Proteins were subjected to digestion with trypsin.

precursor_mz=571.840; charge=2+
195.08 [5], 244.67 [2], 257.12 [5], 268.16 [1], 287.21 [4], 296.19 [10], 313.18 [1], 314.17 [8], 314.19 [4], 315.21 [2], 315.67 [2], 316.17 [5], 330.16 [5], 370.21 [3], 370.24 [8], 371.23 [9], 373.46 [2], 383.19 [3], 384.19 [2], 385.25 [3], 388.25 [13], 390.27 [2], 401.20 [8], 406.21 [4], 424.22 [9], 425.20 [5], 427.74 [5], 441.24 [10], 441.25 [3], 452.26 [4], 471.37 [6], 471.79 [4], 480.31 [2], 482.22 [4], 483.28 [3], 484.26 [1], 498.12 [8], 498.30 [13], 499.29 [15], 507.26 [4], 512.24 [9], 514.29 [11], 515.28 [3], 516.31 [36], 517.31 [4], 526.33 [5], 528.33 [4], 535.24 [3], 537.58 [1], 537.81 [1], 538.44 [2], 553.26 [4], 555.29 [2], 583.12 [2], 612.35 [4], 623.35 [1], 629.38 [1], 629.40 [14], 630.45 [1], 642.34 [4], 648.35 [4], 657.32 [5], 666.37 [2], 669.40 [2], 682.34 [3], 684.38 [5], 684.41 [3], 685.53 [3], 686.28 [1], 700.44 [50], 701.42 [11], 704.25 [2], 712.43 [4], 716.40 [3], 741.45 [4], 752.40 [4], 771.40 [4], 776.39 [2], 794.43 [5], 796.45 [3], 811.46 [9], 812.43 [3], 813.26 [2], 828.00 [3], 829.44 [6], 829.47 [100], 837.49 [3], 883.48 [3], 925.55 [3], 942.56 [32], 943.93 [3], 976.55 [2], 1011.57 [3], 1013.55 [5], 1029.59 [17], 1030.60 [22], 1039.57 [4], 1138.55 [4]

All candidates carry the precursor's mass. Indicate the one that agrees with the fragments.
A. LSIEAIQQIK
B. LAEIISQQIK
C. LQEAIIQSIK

A = LSIEAIQQIK.

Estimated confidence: 0.99
Ions assigned: {"388.25": "y3 +QIK", "516.31": "y4 +Q", "629.40": "y5 +I", "315.21": "y5(2+)", "700.44": "y6 +A", "829.47": "y7 +E", "942.56": "y8 +I", "471.79": "y8(2+)", "1029.59": "y9 +S", "514.29": "b5", "883.48": "b8 +IQQ", "371.23": "y3-17", "498.30": "y4-18", "499.29": "y4-17", "811.46": "y7-18", "925.55": "y8-17", "1011.57": "y9-18", "296.19": "b3-18", "313.18": "int(AIQ)", "370.21": "int(IQQ)", "401.20": "int(SIEA)"}